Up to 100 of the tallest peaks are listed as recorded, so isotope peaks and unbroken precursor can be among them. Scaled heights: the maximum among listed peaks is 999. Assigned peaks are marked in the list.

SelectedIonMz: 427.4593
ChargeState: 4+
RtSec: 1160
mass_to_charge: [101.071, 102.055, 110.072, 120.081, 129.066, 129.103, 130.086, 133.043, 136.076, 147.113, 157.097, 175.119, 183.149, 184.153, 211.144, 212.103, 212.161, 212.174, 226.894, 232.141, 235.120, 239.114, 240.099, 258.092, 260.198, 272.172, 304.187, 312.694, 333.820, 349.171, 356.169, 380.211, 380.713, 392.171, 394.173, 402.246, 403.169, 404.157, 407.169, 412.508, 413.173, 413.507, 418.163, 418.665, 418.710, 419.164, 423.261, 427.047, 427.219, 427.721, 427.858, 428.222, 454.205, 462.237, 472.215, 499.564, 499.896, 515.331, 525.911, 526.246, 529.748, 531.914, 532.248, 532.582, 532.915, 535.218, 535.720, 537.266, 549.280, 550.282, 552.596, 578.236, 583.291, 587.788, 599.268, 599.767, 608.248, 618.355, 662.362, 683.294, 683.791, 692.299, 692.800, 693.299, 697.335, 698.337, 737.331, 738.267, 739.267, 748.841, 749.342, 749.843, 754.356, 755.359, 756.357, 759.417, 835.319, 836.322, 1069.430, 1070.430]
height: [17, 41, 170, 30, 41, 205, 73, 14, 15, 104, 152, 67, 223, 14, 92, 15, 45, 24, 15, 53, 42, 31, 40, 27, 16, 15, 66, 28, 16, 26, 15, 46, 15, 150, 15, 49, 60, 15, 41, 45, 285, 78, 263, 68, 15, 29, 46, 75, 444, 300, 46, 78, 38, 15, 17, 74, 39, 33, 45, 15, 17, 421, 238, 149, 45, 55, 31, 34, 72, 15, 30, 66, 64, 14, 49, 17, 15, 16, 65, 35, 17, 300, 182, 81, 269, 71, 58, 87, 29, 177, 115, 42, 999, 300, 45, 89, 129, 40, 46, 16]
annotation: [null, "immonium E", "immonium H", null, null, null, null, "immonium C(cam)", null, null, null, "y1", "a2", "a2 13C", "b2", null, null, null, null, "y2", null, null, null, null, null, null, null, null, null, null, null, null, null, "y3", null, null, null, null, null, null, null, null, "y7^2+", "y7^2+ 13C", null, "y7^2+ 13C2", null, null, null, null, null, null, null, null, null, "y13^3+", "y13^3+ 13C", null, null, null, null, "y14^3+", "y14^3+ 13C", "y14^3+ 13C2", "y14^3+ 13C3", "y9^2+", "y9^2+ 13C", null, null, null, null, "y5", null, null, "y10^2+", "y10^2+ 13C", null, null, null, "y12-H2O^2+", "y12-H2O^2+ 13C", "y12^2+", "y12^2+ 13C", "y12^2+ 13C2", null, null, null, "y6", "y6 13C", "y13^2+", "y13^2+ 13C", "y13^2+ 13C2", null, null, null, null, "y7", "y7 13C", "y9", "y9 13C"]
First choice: LPLGEKPHPC[+57.0215]GEC[+57.0215]GR (0.99)
PTMs: carbamidomethylation on C10 and carbamidomethylation on C13 | Molecular formula: C71H115N23O22S2 | Monoisotopic mass: 1705.8028 Da | Matched intensity: 42% | Bonds covered: 11 of 14 | Species: Homo sapiens | Observed mass: 1705.808 Da

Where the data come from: In terms of species, the sample is from Homo sapiens. The sample: strain: U2OS; material: cells; method: Q Exactive HF; fraction: F3. The protease here was trypsin. Peptide fragmentation: HCD.